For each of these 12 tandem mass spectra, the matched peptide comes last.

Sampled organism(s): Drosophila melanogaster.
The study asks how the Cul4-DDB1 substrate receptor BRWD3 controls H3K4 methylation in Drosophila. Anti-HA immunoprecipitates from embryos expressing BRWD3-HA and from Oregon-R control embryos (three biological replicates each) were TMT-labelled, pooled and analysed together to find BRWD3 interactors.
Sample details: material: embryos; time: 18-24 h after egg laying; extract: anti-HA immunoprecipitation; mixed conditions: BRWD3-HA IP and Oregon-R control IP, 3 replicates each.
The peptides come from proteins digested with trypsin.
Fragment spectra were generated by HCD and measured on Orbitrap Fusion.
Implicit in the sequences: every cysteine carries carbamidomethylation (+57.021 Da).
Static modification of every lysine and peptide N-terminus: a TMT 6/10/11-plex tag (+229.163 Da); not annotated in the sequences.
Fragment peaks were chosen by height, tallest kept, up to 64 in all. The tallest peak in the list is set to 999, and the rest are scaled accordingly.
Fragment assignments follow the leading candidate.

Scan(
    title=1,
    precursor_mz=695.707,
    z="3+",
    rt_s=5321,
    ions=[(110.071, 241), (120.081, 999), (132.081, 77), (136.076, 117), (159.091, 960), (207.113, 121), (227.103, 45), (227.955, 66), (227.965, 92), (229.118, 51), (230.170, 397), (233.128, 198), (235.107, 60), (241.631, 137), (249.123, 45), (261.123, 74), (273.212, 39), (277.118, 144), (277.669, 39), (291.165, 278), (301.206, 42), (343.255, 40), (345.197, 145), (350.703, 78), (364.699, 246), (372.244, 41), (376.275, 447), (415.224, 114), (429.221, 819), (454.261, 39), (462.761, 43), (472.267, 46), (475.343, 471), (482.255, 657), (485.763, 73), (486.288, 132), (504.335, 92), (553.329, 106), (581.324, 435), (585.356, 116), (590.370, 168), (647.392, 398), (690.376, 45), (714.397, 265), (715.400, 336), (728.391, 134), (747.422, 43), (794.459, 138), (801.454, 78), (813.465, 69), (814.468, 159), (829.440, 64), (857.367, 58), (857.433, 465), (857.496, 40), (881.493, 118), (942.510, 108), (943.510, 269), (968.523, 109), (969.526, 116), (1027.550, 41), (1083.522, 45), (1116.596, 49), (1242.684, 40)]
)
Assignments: immonium H (110.07); immonium F (120.08); internal FS-CO (207.11); cleaved tag (230.17); internal FS (235.11); b2++ (241.63); internal FE-CO (249.12); internal FE (277.12); b3++ (291.17); b1 (345.20); b4++ (364.70); y1 (376.28); b5++ (429.22); a2 (454.26); y2 (475.34); b2 (482.26); b6++ (485.76); a3 (553.33); b3 (581.32); y3 (590.37); y4 (647.39); b4 (728.39); y5 (794.46); a5 (829.44); b5 (857.43); y6 (881.49); y7 (968.52); y7 iso1 (969.53)
Match: DHVFEIFSSFGDVK
P(correct): 99%
Next best: none found
Molecular formula: C92[13C]8H147N19[15N]2O27
Intensity explained: 65%
From protein: LD23870p (RnpS1, Q9VHC0)
Taxon: Drosophila melanogaster
Precursor neutral mass: 2084.099 Da

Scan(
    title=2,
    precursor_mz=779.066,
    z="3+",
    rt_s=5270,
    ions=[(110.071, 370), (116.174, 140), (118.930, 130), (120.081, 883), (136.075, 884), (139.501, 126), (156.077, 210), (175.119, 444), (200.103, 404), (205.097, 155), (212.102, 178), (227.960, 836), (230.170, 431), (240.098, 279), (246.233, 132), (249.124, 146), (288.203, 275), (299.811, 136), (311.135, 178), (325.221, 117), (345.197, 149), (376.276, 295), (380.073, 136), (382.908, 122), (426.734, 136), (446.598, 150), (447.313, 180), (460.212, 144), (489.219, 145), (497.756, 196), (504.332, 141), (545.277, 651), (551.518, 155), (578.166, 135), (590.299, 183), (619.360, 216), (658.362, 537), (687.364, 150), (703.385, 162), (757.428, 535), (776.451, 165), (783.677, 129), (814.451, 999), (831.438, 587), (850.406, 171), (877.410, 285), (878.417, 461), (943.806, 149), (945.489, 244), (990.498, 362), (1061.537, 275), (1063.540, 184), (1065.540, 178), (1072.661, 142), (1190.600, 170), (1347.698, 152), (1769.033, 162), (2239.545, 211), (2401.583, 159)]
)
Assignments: immonium F (120.08); immonium Y (136.08); cleaved tag (230.17); y1 (376.28); y2 (504.33); b4 (590.30); y3 (619.36); b5 (703.39); b6 (831.44); b8 (1065.54)
Match: TGDSLQYAFVEFEDQK
P(correct): 90%
Next best: none found
Molecular formula: C100[13C]8H161N21[15N]2O34
Intensity explained: 25%
From protein: Peptidyl-prolyl cis-trans isomerase (Ppil4, Q9XYZ6)
Taxon: Drosophila melanogaster
Precursor neutral mass: 2334.176 Da

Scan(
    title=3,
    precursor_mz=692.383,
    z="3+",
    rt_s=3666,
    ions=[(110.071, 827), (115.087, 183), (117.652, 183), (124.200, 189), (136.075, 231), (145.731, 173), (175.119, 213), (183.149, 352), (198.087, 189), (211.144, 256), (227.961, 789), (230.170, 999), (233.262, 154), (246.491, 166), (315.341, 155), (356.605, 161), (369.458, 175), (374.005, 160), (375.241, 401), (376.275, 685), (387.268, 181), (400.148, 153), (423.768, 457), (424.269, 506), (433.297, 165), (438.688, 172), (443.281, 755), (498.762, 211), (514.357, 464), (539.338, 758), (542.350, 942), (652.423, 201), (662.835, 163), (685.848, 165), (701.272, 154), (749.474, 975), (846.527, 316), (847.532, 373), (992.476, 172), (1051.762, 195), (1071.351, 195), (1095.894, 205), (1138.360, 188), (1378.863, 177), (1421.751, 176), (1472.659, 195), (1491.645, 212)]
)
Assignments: immonium Y (136.08); internal PI-CO (183.15); internal PI (211.14); cleaved tag (230.17); y4++ (375.24); y1 (376.28); y5++ (423.77); b2 (443.28); a3 (514.36); y2 (539.34); b3 (542.35); y3 (652.42); y4 (749.47); y5 (846.53)
Match: VNVPCASGAGSPPIYK
P(correct): 90%
Next best: none found
Molecular formula: C87[13C]8H153N21[15N]2O26S
Intensity explained: 50%
From protein: Ubiquitin carboxyl-terminal hydrolase (Usp5, Q9VZU7)
Taxon: Drosophila melanogaster
Precursor neutral mass: 2074.127 Da

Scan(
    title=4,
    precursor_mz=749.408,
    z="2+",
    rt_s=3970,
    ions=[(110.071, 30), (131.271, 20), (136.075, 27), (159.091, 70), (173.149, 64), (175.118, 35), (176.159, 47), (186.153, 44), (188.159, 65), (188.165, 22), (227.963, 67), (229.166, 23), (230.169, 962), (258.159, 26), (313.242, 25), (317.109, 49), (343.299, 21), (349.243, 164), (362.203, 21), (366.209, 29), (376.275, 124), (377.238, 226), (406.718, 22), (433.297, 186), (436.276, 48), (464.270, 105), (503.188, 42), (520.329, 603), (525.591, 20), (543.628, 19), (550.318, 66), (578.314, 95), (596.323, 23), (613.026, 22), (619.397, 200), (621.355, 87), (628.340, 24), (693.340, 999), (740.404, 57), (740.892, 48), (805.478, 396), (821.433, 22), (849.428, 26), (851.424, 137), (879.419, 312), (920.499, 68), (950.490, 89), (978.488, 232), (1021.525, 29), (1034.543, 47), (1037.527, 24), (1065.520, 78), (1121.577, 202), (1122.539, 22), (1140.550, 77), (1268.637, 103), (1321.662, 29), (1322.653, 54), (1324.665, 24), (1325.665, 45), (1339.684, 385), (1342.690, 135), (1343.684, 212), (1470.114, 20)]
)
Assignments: immonium W (159.09); cleaved tag (230.17); internal SND (317.11); a1 (349.24); y1 (376.28); b1 (377.24); y2 (433.30); a2 (436.28); b2 (464.27); internal SNDW (503.19); y3 (520.33); a3 (550.32); b3 (578.31); y4 (619.40); b4 (693.34); precursor-H2O++ (740.40); precursor-NH3++ (740.89); y5 (805.48); a5 (851.42); b5 (879.42); y6 (920.50); a6 (950.49); b6 (978.49); y7 (1034.54); a7 (1037.53); b7 (1065.52); y8 (1121.58); b8 (1122.54)
Match: FSNDWVSGK
P(correct): 99%
Next best: none found
Molecular formula: C63[13C]8H106N14[15N]2O19
Intensity explained: 74%
Precursor neutral mass: 1496.801 Da

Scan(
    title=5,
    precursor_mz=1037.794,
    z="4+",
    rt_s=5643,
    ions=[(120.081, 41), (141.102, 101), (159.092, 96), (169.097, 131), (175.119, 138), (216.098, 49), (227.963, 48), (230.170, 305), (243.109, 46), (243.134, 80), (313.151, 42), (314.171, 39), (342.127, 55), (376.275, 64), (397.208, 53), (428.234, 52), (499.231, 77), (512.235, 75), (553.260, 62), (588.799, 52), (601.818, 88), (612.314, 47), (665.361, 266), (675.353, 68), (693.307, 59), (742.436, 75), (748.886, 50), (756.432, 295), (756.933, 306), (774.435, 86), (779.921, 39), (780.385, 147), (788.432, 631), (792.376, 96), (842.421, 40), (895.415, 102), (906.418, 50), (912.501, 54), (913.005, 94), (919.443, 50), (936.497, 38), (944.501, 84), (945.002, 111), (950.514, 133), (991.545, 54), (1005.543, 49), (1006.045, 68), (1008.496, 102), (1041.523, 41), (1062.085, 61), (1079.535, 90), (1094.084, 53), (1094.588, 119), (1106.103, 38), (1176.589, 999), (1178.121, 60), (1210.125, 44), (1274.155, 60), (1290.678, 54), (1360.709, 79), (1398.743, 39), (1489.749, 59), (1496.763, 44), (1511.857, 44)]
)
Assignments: immonium F (120.08); internal PA-CO (141.10); immonium W (159.09); internal PA (169.10); y1 (175.12); internal SQ (216.10); cleaved tag (230.17); internal NQ (243.11); internal LE (243.13); internal PSQ (313.15); internal LEA (314.17); internal PALD (397.21); b2-CH4SO (428.23); internal PSQW (499.23); internal PALDD (512.24); y10++ (588.80); internal PSQWL (612.31); y5 (665.36); b4 (693.31); b10-NH3++ (779.92); y6 (780.39); b10++ (788.43); b5 (792.38); b6-CH4SO (842.42); y7 (895.42); b6 (906.42); b13++ (944.50); b13++ iso1 (945.00); y8 (1008.50); y9 (1079.54); b15++ (1094.08); b15++ iso1 (1094.59); y10 (1176.59); y12 (1360.71); y13 (1489.75); b10-CH4SO (1511.86)
Match: M(ox)DNSVNQALKPSQWLSGSQLEAIPALDDFTIER
P(correct): 90%
Next best: none found
Molecular formula: C176[13C]8H293N45[15N]2O59S
Intensity explained: 68%
From protein: Vitellogenin-1 (Yp1, P02843)
Taxon: Drosophila melanogaster
Precursor neutral mass: 4147.147 Da

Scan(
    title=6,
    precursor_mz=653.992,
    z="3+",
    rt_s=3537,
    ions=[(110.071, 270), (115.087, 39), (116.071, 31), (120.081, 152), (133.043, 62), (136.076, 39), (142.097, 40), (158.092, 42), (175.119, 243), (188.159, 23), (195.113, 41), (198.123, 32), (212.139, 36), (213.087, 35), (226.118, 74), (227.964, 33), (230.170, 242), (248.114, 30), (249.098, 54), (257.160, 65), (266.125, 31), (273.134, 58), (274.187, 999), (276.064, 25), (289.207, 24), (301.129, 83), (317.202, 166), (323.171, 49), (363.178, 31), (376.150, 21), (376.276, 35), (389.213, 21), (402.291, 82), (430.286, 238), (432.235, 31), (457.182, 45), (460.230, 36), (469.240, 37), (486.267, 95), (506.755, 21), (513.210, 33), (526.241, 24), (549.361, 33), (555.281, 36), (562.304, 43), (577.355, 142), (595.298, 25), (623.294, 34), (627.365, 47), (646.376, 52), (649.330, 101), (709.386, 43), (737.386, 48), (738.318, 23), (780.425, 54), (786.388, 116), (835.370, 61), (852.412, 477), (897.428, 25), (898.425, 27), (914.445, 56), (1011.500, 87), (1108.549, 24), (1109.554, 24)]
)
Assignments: immonium H (110.07); immonium F (120.08); immonium C(cam) (133.04); immonium Y (136.08); y1-NH3 (158.09); y1 (175.12); y3++ (195.11); internal PQ-CO (198.12); internal DP (213.09); internal PQ (226.12); cleaved tag (230.17); y2-NH3 (257.16); internal QH (266.13); internal HY-CO (273.13); y2 (274.19); internal CD (276.06); a1 (289.21); internal HY (301.13); b1 (317.20); internal PPQ (323.17); internal PQH (363.18); internal YPD (376.15); y3 (389.21); a2 (402.29); b2 (430.29); internal PPQH (460.23); y4-NH3 (469.24); y4 (486.27); internal HYPD (513.21); internal PQHY (526.24); a3 (549.36); b3 (577.36); internal PPQHY (623.29); y5 (649.33); a4 (709.39); b4 (737.39); internal PQHYPD (738.32); y6 (786.39); b5 (852.41); y7-NH3 (897.43); y7-NH3 iso1 (898.43); y7 (914.45); y8 (1011.50); y9 (1108.55); y9 iso1 (1109.55)
Match: SIFCDPPQHYPDVR
P(correct): 99%
Next best: none found
Molecular formula: C85[13C]4H131N22[15N]O25S
Intensity explained: 86%
Precursor neutral mass: 1958.954 Da

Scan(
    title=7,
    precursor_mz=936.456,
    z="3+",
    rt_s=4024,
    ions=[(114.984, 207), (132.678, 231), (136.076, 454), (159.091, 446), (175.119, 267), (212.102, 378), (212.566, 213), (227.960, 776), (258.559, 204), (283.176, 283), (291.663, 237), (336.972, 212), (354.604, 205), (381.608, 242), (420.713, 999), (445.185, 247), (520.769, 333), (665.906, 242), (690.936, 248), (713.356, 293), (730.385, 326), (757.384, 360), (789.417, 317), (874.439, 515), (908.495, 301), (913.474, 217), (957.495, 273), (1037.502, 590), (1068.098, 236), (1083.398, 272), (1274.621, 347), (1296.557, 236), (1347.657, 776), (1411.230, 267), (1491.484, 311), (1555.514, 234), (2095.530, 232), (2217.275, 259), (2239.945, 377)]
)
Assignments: immonium Y (136.08); immonium W (159.09); y1 (175.12); internal PGG (212.10); b5-H2O++ (420.71); b7-H2O++ (520.77); y7-NH3 (713.36); y7 (730.39); b4 (757.38); y9 (874.44); b6 (957.50); y10 (1037.50); b9 (1274.62); y14 (1347.66)
Match: DHQFTVTTDWPGGVYGSPTVNGSR
P(correct): 90%
Next best: none found
Molecular formula: C121[13C]4H184N33[15N]O40
Intensity explained: 48%
From protein: Sphingosine-1-phosphate lyase (Sply, Q9V7Y2)
Taxon: Drosophila melanogaster
Precursor neutral mass: 2806.346 Da

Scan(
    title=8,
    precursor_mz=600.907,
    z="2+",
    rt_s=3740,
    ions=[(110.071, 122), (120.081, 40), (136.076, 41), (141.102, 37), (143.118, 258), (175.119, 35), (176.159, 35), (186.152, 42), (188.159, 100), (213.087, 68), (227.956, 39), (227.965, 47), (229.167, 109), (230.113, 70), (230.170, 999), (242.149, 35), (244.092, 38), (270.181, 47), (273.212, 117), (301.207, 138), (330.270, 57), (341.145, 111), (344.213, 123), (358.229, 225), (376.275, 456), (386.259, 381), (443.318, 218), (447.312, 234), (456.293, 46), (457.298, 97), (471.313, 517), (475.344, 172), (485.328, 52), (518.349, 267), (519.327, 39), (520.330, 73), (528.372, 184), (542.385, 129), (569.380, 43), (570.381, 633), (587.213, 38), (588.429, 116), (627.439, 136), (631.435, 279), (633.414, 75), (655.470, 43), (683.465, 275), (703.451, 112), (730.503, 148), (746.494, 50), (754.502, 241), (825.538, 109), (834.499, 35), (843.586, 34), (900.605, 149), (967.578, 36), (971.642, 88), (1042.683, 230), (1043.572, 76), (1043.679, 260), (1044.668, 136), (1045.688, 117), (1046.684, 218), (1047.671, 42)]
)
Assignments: cleaved tag (230.17); internal GLV (270.18); a1 (273.21); b1 (301.21); b2 (358.23); y1 (376.28); a3 (443.32); y2 (447.31); b3 (471.31); y3 (518.35); a4 (542.39); b4 (570.38); y4 (631.44); a5 (655.47); b5 (683.47); y5 (730.50); b6 (754.50); b7 (825.54); y6 (843.59); y7 (900.61)
Match: AGLVLAAK
P(correct): 99%
Next best: none found
Molecular formula: C50[13C]8H103N11[15N]2O13
Intensity explained: 55%
From protein: LD27185p (GstO2, Q7K206)
Taxon: Drosophila melanogaster
Precursor neutral mass: 1199.799 Da

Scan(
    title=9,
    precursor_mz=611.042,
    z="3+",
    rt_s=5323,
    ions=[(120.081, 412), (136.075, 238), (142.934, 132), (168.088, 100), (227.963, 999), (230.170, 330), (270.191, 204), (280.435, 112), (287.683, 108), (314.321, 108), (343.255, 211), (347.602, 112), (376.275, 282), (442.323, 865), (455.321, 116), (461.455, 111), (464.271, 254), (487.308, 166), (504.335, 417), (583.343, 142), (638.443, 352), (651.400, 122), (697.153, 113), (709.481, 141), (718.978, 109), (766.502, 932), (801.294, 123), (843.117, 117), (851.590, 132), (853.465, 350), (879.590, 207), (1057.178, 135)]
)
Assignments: immonium F (120.08); cleaved tag (230.17); b1 (343.26); y1 (376.28); b2 (442.32); y2-NH3 (487.31); y2 (504.34); b4 (638.44); y3 (651.40); b5 (709.48); b6 (766.50); a7 (851.59); y5 (853.47); b7 (879.59)
Match: LVPVAGLVDSFQK
P(correct): 99%
Next best: none found
Molecular formula: C80[13C]8H145N17[15N]2O22
Intensity explained: 60%
From protein: ATP synthase subunit d, mitochondrial (ATPsynD, Q24251)
Taxon: Drosophila melanogaster
Precursor neutral mass: 1830.104 Da

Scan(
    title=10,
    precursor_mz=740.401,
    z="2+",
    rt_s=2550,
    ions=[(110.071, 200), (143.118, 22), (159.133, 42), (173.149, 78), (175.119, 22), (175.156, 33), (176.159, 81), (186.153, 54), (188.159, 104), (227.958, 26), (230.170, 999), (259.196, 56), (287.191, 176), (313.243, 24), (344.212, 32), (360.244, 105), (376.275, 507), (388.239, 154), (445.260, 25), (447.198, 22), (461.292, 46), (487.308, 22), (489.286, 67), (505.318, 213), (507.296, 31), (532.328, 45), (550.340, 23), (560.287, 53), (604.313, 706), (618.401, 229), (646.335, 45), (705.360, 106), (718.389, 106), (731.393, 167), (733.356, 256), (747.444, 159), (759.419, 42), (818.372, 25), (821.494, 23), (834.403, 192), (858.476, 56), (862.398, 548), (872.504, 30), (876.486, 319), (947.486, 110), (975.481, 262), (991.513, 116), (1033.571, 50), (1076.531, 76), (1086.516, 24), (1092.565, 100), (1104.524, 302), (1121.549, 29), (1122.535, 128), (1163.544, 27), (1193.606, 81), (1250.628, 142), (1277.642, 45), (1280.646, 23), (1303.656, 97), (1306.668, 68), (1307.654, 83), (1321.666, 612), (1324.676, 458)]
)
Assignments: cleaved tag (230.17); a1 (259.20); b1 (287.19); a2 (360.24); y1 (376.28); b2 (388.24); a3 (461.29); y2-H2O (487.31); b3 (489.29); y2 (505.32); b4 (604.31); y3 (618.40); a5 (705.36); precursor-H2O++ (731.39); b5 (733.36); y4 (747.44); a6 (834.40); y5-H2O (858.48); b6 (862.40); y5 (876.49); a7 (947.49); b7 (975.48); y6 (991.51); a8 (1076.53); b8-H2O (1086.52); y7 (1092.57); b8 (1104.52); y8 (1193.61)
Match: GTTDEELEK
P(correct): 99%
Next best: none found
Molecular formula: C57[13C]8H108N12[15N]2O24
Intensity explained: 68%
From protein: Cullin-4A (Cul4, Q5BI50)
Taxon: Drosophila melanogaster
Precursor neutral mass: 1478.787 Da

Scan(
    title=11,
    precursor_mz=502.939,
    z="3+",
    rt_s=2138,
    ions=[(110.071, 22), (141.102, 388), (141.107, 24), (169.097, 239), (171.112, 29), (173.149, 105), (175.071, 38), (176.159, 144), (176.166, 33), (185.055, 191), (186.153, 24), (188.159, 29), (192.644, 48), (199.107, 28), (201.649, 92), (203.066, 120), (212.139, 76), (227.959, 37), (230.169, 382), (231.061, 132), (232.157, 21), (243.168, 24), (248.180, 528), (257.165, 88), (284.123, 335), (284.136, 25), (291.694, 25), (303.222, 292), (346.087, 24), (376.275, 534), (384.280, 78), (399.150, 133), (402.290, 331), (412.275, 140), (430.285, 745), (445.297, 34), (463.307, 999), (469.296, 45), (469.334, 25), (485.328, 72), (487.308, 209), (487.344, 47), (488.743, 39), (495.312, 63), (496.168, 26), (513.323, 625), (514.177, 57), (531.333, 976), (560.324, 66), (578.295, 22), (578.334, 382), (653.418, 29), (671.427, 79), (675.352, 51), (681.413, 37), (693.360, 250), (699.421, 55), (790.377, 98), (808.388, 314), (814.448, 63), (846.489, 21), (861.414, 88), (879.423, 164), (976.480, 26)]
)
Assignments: internal PA-CO (141.10); internal PA (169.10); internal TP-CO (171.11); internal DS-CO (175.07); internal DS-H2O (185.06); internal TP (199.11); internal DS (203.07); cleaved tag (230.17); internal DD (231.06); y2++ (232.16); internal PAD (284.12); a1 (303.22); internal DDD (346.09); y1 (376.28); internal PADD (399.15); a2 (402.29); b2-H2O (412.28); b2 (430.29); y2-H2O (445.30); y2 (463.31); y7++ (488.74); b3-H2O (513.32); internal PADDD (514.18); b3 (531.33); y3-H2O (560.32); y3 (578.33); a5 (671.43); y4-H2O (675.35); b5-H2O (681.41); y4 (693.36); b5 (699.42); y5-H2O (790.38); y5 (808.39); b6 (814.45); y6-H2O (861.41); y6 (879.42); y7 (976.48)
Match: TVTPADDDSK
P(correct): 99%
Next best: none found
Molecular formula: C58[13C]8H109N13[15N]2O24
Intensity explained: 81%
Precursor neutral mass: 1505.795 Da

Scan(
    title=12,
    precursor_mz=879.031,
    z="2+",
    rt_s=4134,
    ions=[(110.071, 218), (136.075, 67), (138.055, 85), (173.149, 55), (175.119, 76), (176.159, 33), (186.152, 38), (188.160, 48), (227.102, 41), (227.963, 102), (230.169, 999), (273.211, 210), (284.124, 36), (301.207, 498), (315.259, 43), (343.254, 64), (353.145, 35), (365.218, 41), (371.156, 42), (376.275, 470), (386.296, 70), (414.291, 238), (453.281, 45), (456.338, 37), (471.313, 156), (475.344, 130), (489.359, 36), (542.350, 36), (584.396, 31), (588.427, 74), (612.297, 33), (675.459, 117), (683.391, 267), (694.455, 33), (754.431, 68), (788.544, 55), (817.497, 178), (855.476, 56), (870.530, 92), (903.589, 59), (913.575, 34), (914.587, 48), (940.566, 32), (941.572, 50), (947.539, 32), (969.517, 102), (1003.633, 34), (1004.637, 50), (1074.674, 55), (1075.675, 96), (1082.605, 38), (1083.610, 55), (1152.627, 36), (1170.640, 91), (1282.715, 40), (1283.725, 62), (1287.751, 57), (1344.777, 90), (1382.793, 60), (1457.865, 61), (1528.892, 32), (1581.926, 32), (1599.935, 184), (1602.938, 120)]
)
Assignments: cleaved tag (230.17); a1 (273.21); internal PDA (284.12); b1 (301.21); y1 (376.28); a2 (386.30); b2 (414.29); b3 (471.31); y2 (475.34); y3 (588.43); internal PDATNL (612.30); y4 (675.46); b5 (683.39); b6 (754.43); y5 (788.54); b7 (855.48); b8 (969.52); y7 (1003.63); y8 (1074.67); b9 (1082.61); b11 (1282.72); b11 iso1 (1283.73)
Match: ALGPDATNLSLVK
P(correct): 99%
Next best: none found
Molecular formula: C73[13C]8H139N17[15N]2O23
Intensity explained: 59%
Precursor neutral mass: 1756.047 Da